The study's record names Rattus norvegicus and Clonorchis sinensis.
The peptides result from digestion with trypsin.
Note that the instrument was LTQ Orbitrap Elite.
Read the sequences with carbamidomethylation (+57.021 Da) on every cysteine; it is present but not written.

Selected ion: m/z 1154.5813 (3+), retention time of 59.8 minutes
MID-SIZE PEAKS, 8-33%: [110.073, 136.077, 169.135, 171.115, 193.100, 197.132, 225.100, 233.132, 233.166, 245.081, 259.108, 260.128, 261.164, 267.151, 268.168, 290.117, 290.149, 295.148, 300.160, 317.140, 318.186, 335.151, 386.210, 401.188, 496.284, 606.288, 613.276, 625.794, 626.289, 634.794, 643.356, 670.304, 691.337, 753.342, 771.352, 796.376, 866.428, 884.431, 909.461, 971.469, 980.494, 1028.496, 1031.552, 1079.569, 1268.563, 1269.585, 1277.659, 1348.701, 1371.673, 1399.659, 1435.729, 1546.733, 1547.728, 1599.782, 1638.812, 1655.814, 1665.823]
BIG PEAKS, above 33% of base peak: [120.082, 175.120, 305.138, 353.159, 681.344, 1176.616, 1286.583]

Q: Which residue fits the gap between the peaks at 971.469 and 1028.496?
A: The gap equals 57.027 and corresponds to glycine (G), which has a residue mass of 57.021.

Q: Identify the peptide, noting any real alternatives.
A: HSQPYGTLSGNSGLFFIGYSATPVALDFMLDR
Estimated confidence: 0.99

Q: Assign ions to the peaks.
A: 110.073 imm. H, 120.082 imm. F, 136.077 imm. Y, 169.135 int PV-28, 171.115 int GL, 175.120 y1, 197.132 int PV, 225.100 b2, 233.166 int LF-28, 259.108 int SGN, 260.128 int SAT, 261.164 int LF, 267.151 int FF-28, 268.168 int PVA, 290.149 y2, 295.148 int FF, 300.160 int ALD, 318.186 int GLF, 335.151 b3-18, 353.159 b3, 386.210 y3-17, 496.284 int PVALD, 606.288 b12-18^2+, 613.276 b5, 634.794 b13-18^2+, 670.304 b6, 681.344 y5, 691.337 b14-18^2+, 753.342 b7-18, 771.352 b7, 796.376 y6, 866.428 b8-18, 884.431 b8, 909.461 y7, 971.469 b9, 980.494 y8, 1028.496 b10, 1079.569 y9, 1176.616 y10, 1268.563 b13-18, 1277.659 y11, 1286.583 b13, 1348.701 y12, 1371.673 a14, 1399.659 b14, 1435.729 y13, 1546.733 b15, 1547.728 b15 iso1, 1638.812 y15-17, 1655.814 y15